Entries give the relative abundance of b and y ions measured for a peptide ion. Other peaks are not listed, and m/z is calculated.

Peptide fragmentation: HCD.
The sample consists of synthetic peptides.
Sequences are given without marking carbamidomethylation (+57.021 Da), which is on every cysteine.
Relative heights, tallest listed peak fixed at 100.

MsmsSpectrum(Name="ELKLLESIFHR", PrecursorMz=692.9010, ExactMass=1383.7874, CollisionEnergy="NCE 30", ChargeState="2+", mass=np.array([901.489, 1014.573, 788.405, 571.838, 659.362, 484.313, 572.330, 175.119, 628.380, 459.246, 1142.668, 312.178, 597.397, 371.229, 243.134, 507.790, 726.440, 1210.683, 813.472]), height=np.array([100, 85, 70, 66, 40, 33, 31, 21, 18, 15, 13, 11, 11, 10, 6, 5, 4, 2, 1]), ion=["y7", "y8", "y6", "y9²⁺", "y5", "b4", "y4", "y1", "y10²⁺", "y3", "y9", "y2", "b5", "b3", "b2", "y8²⁺", "b6", "b10", "b7"])

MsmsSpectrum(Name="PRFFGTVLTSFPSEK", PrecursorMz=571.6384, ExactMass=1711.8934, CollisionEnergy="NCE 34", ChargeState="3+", mass=np.array([460.240, 805.436, 795.388, 706.367, 694.341, 607.309, 908.472, 605.319, 918.520, 147.113, 363.187, 276.155, 254.161, 353.687, 403.221, 510.287, 548.298, 401.230]), height=np.array([100, 67, 61, 54, 40, 26, 19, 13, 13, 10, 9, 7, 5, 5, 4, 3, 3, 2]), ion=["y4", "b7", "y7", "b6", "y6", "y5", "y8", "b5", "b8", "y1", "y3", "y2", "b2", "b6²⁺", "b7²⁺", "b9²⁺", "b4", "b3"])

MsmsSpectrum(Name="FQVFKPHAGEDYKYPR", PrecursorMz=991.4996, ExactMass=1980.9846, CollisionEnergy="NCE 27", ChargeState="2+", mass=np.array([1332.633, 375.203, 276.134, 726.393, 853.936, 666.820, 804.402, 1256.606, 522.271, 730.868, 1460.728, 1027.484, 1098.521, 650.366, 841.420, 1235.580]), height=np.array([100, 28, 26, 17, 17, 12, 10, 10, 8, 7, 7, 6, 5, 4, 4, 3]), ion=["y11", "b3", "b2", "y5", "y14²⁺", "y11²⁺", "y13²⁺", "b11", "b4", "y12²⁺", "y12", "y8", "y9", "b5", "y6", "y10"])

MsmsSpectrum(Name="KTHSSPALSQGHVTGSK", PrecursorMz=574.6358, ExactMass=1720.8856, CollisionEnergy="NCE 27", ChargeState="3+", mass=np.array([797.403, 685.363, 746.879, 900.453, 411.727, 450.730, 678.349, 591.317, 709.363, 813.421, 455.243, 788.397, 355.185, 392.214, 628.341, 665.847, 822.447, 230.150, 291.166, 343.185, 507.272, 519.272, 616.313, 634.833, 147.113, 314.674, 367.209, 407.214, 491.282, 541.273, 547.783, 716.371, 909.479, 744.881, 1013.537]), height=np.array([100, 92, 92, 77, 62, 62, 54, 46, 46, 46, 38, 38, 31, 31, 31, 31, 31, 23, 23, 23, 23, 23, 23, 23, 15, 15, 15, 15, 15, 15, 15, 15, 15, 8, 8]), ion=["y16²⁺", "y7", "y15²⁺", "y9", "b8²⁺", "y9²⁺", "y14²⁺", "y12²⁺", "b7", "y8", "b9²⁺", "b16²⁺", "b7²⁺", "y4", "y6", "b13²⁺", "b8", "b2", "y3", "y7²⁺", "y10²⁺", "b10²⁺", "b12²⁺", "y13²⁺", "y1", "y6²⁺", "b3", "y8²⁺", "y5", "b5", "b11²⁺", "b14²⁺", "b9", "b15²⁺", "y10"])

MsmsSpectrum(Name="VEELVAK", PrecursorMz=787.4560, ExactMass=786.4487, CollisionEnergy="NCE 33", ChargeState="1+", mass=np.array([358.161, 471.245, 229.118, 317.218, 218.150, 430.302, 559.345, 570.313, 147.113, 641.350, 688.388]), height=np.array([100, 63, 48, 27, 22, 13, 12, 11, 8, 3, 3]), ion=["b3", "b4", "b2", "y3", "y2", "y4", "y5", "b5", "y1", "b6", "y6"])